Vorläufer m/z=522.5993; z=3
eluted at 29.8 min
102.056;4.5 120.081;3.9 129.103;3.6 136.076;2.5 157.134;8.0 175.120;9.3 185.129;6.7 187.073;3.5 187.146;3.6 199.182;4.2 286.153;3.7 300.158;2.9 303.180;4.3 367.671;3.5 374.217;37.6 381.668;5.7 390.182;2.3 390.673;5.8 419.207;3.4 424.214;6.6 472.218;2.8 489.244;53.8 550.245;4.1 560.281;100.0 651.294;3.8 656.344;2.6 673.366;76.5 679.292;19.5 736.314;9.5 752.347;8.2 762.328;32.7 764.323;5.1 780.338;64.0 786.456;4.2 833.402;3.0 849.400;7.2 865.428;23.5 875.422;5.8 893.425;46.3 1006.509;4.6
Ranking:
- FRDMETILADAQR - firm
Modified residues: none | Formula: C66H108N20O22S | Precursor mass error: +5.9 ppm | Intensity explained: 91% | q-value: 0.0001 | From protein: Mandelate racemase/muconate lactonizing enzyme family protein (GFC01_00335, A0A6N7ILC9) | Residues: 151-163 | Observed mass: 1564.776 Da | Residues the ladder does not order: F1-D3
Annotation: 102.06 is immonium E; 120.08 is immonium F; 157.13 is internal-LA-CO; 175.12 is y1; 185.13 is internal-LA; 187.07 is internal-AD; 286.15 is y2-NH3; 300.16 is internal-LAD; 303.18 is y2; 374.22 is y3; 381.67 is b6-H2O²⁺; 390.67 is b6²⁺; 419.21 is b3; 472.22 is y4-NH3; 489.24 is y4; 550.25 is b4; 560.28 is y5; 651.29 is a5; 656.34 is y6-NH3; 673.37 is y6; 679.29 is b5; 752.35 is a6; 762.33 is b6-H2O; 780.34 is b6; 786.46 is y7; 865.43 is a7; 893.43 is b7; 1006.51 is b8

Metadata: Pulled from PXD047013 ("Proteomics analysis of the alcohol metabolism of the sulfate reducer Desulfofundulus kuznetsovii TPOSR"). The sample was sourced from Desulfofundulus sp. TPOSR. Sample details: strain: TPOSR (DSM 110707); genome: GCF_011393055.1; material: cells; treatment: lactate (20 mM) as electron donor; time: mid-exponential phase. The digest was prepared with trypsin. Peptides were fragmented with HCD and the spectra were recorded on Orbitrap Exploris 480.